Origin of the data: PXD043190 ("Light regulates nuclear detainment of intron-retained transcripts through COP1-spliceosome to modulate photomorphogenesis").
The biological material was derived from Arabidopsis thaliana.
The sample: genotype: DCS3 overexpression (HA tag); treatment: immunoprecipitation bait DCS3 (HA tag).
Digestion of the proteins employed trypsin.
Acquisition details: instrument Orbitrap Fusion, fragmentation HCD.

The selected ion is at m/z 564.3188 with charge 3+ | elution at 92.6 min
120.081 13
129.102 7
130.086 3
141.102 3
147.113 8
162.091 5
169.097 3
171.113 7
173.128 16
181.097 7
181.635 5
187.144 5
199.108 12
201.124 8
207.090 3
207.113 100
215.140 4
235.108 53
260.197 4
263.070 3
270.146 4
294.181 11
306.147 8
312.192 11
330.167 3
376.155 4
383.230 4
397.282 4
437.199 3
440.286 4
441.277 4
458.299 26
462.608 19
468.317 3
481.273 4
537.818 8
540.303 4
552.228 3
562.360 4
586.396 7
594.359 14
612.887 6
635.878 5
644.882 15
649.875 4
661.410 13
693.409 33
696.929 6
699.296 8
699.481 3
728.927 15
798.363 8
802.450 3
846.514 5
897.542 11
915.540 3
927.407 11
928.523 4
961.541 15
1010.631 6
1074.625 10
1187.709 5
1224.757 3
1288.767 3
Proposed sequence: SFAPTLIDM[Oxidation]LKPTIK (almost certain, 99%)
Modified residues: oxidation on M9
Formula: C78H131N17O22S
Monoisotopic mass: 1689.9375 Da
Precursor mass error: -1.7 ppm
Intensity explained: 85%
Neutral mass: 1689.935 Da
Order not shown by the fragments: S1-F2, P12-T13
Peaks accounted for: a2 207.113 | b2 235.108 | y12²⁺ 693.409 | y4 458.299 | y12³⁺ 462.608 | y11²⁺ 644.882 | y13²⁺ 728.927 | y8 961.541 | y10²⁺ 594.359 | y12-CH4SO²⁺ 661.410 | imm(F) 120.081 | int. PT 199.108 | int. PTL-H2O 294.181 | int. PTL 312.192 | y8-CH4SO 897.542 | y9 1074.625 | b3 306.147 | y9²⁺ 537.818 | y1 147.113 | int. PT-CO 171.113 | int. PT-H2O 181.097 | y5 586.396 | y1-H2O 129.102 | y13-CH4SO²⁺ 696.929 | y11-CH4SO²⁺ 612.887 | y9-CH4SO 1010.631 | y7 846.514 | y10 1187.709 | int. TL-CO 187.144 | y11-H2O²⁺ 635.878 | y4-NH3 441.277 | int. PTLID 540.303 | y2 260.197 | y10-CH4SO²⁺ 562.360 | int. APTL 383.230 | y8²⁺ 481.273 | int. IDM[Oxidation] 376.155 | y4-H2O 440.286 | int. APT 270.146 | int. TL 215.140 | int. AP-CO 141.102 | int. AP 169.097 | y1-NH3 130.086 | y11-CH4SO 1224.757 | y6 699.481 | y11 1288.767 | int. DM[Oxidation] 263.070